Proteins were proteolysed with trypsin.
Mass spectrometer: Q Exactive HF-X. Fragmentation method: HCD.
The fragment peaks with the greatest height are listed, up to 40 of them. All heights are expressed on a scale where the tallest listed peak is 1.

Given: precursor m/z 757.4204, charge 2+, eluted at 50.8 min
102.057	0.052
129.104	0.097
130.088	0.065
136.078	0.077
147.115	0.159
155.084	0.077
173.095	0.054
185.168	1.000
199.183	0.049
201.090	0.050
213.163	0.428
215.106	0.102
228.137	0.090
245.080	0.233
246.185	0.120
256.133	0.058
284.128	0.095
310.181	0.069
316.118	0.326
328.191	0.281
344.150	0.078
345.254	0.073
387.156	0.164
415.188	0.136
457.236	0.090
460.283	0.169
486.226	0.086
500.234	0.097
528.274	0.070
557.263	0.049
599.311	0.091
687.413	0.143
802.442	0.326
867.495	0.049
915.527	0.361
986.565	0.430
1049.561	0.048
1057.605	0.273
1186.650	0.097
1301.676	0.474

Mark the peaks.
147.115 → y(1) +K
246.185 → y(2) +V
345.254 → y(3) +V
460.283 → y(4) +D
687.413 → y(6) +NI
802.442 → y(7) +D
915.527 → y(8) +L
986.565 → y(9) +A
1057.605 → y(10) +A
1186.650 → y(11) +E
1301.676 → y(12) +D
213.163 → b(2) +IV
328.191 → b(3) +D
457.236 → b(4) +E
528.274 → b(5) +A
599.311 → b(6) +A
129.104 → y(1)-18
130.088 → y(1)-17
310.181 → b(3)-18
185.168 → a(2)
173.095 → int. EA-28
201.090 → int. EA
215.106 → int. VD
228.137 → int. NI
245.080 → int. DE
316.118 → int. DEA
344.150 → int. VDE
387.156 → int. DEAA
415.188 → int. VDEA
102.057 → imm. E

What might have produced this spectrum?
IVDEAALDNIDVVK (confidence 0.99)

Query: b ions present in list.
b2, b3, b4, b5 and b6.

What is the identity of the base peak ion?
Peak at m/z 185.168, assigned a(2): the first 2 residues (IV), charge 1+, minus CO.

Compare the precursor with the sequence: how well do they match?
Error in ppm: +15.0 (calculated m/z 757.4090).